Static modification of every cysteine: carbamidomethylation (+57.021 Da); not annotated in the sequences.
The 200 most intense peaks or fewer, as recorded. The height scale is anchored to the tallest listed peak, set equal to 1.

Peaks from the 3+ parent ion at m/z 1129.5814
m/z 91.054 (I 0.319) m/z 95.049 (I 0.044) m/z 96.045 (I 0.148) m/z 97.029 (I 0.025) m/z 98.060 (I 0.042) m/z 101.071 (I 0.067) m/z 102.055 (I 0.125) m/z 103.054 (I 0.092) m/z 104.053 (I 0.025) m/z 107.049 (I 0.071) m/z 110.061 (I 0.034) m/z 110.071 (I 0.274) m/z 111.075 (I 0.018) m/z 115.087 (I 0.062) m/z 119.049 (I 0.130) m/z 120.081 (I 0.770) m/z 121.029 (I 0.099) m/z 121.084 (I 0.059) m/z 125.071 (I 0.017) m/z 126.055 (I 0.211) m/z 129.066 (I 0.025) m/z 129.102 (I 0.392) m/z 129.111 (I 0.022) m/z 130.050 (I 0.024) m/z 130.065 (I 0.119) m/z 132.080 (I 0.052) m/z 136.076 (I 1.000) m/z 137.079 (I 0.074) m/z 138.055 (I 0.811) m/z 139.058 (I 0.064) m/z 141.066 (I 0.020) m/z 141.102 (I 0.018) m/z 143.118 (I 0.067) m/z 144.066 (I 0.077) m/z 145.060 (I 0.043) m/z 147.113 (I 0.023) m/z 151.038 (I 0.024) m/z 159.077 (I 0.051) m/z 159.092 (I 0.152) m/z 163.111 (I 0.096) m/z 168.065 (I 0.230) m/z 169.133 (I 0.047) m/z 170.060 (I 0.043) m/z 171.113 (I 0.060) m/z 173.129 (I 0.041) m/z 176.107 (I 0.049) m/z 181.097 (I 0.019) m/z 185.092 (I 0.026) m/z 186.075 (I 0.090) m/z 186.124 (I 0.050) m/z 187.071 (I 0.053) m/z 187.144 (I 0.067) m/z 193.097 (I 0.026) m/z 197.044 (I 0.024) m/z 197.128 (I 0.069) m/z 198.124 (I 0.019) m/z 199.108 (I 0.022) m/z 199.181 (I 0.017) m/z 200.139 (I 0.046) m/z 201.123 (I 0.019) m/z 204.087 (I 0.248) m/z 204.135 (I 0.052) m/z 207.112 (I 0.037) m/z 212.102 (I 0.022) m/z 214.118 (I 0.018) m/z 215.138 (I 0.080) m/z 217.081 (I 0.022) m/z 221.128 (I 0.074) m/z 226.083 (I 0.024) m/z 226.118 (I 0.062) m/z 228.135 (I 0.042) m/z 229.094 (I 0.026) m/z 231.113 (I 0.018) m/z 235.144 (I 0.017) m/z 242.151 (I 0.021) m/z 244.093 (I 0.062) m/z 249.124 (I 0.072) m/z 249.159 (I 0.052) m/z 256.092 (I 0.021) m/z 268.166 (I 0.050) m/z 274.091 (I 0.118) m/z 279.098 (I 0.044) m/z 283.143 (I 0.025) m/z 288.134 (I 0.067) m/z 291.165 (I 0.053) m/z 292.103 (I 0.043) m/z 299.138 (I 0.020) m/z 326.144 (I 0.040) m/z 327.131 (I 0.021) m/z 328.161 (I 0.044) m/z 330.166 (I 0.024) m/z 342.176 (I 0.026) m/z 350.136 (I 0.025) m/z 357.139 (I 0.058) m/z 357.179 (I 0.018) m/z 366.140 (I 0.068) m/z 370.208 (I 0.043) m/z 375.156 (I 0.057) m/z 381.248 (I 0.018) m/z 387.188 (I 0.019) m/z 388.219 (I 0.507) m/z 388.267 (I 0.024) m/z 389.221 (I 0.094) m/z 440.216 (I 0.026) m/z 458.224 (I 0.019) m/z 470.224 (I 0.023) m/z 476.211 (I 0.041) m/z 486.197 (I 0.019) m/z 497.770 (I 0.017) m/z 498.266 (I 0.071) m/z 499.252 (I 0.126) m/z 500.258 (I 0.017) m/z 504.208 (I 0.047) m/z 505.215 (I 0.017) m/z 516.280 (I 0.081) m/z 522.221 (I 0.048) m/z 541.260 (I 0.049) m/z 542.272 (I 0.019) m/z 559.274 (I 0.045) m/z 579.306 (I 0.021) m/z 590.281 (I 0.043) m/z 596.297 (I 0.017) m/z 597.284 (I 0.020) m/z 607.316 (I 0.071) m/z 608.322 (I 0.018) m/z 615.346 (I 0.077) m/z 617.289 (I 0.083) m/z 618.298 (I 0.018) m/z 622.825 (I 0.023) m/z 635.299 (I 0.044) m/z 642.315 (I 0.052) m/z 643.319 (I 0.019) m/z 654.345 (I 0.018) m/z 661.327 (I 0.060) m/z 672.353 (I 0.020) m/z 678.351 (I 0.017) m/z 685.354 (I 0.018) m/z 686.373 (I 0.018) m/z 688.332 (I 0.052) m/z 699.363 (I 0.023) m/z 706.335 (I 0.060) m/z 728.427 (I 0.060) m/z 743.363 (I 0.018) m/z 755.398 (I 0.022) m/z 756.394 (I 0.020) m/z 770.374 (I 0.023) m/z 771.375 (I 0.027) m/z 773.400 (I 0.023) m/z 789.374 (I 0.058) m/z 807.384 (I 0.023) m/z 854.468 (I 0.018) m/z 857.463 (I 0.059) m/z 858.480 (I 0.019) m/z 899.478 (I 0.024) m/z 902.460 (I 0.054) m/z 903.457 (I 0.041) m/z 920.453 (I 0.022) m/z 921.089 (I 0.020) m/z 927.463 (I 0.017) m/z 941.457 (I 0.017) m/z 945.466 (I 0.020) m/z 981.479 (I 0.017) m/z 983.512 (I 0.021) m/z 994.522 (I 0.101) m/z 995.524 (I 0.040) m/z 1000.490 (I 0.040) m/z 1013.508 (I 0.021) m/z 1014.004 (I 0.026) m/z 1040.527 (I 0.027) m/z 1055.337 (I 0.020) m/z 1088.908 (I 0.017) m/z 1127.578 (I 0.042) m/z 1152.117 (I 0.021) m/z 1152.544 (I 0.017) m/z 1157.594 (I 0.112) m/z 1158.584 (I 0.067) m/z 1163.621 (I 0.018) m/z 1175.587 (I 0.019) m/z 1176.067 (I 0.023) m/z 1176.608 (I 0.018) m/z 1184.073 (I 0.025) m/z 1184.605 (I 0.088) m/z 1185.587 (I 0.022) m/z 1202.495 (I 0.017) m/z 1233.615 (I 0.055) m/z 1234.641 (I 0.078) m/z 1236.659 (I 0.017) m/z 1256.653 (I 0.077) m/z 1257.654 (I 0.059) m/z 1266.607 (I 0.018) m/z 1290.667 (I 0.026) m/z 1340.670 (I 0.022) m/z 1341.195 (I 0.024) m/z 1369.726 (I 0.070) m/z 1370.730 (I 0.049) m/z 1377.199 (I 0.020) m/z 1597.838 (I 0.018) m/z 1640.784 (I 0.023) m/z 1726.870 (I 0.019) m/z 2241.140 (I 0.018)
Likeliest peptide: FTGSELATLVNNLNDAQDIIVYHELVQPSGK isolated at M+1 [likely] or FTGSELATLVNN(deam)LNDAQDIIVYHELVQPSGK [long shot] or FTGSELATLVNNLN(deam)DAQDIIVYHELVQPSGK [long shot]
Taxon: Homo sapiens
Measured neutral mass: 3385.722 Da (M+1 peak)
Peak assignments (first sequence): 101.071 [immonium Q], 102.055 [immonium E], 110.071 [immonium H], 111.075 [immonium H iso1], 120.081 [immonium F], 121.084 [immonium F iso1], 129.102 [y1-H2O], 136.076 [immonium Y], 137.079 [immonium Y iso1], 141.066 [internal TG-H2O], 145.060 [internal GS], 147.113 [y1], 159.077 [internal TG], 185.092 [internal PS], 186.124 [y2-H2O], 187.071 [internal DA], 187.144 [internal TL-CO], 197.128 [internal TL-H2O], 198.124 [internal QP-CO], 200.139 [internal NL-CO], 204.135 [y2], 214.118 [internal VN], 215.138 [internal TL], 217.081 [internal SE], 221.128 [a2], 226.118 [internal QP], 228.135 [internal NL], 229.094 [internal NN], 231.113 [b2-H2O], 244.093 [internal QD], 249.124 [b2], 288.134 [b3-H2O], 291.165 [y3], 328.161 [internal VNN], 330.166 [internal SEL], 342.176 [internal NNL], 370.208 [y4-H2O], 387.188 [internal GSEL], 388.219 [y4], 389.221 [y4 iso1], 497.770 [y9(2+)], 498.266 [y5-H2O], 499.252 [y5-NH3], 500.258 [y5-NH3 iso1], 504.208 [b5-H2O], 505.215 [b5-H2O iso1], 516.280 [y5], 522.221 [b5], 579.306 [y10(2+)], 615.346 [y6], 617.289 [b6-H2O], 618.298 [b6-H2O iso1], 635.299 [b6], 688.332 [b7-H2O], 706.335 [b7], 728.427 [y7], 789.374 [b8-H2O], 807.384 [b8], 854.468 [y15-H2O(2+)], 857.463 [y8], 902.460 [b9-H2O], 903.457 [b9-H2O iso1], 920.453 [b9], 994.522 [y9], 995.524 [y9 iso1], 1013.508 [y18(2+)], 1014.004 [y18(2+) iso1], 1157.594 [y10], 1175.587 [y21-NH3(2+)], 1184.073 [y21(2+)], 1233.615 [y22(2+)], 1256.653 [y11], 1257.654 [y11 iso1], 1340.670 [y24(2+)], 1369.726 [y12], 1370.730 [y12 iso1], 1377.199 [b25-H2O(2+)], 1597.838 [y14]

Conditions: The sample is from Homo sapiens. The study compares the proteins secreted by human tracheal/bronchial epithelial cells (hBEC) and small airway epithelial cells (hSAEC), with and without RSV infection. It profiles both culture supernatants and isolated exosomes. A workflow set up in telomerase-immortalized cells was then applied to three independently derived primary cultures. The digesting enzyme was trypsin. The method of fragmentation was HCD.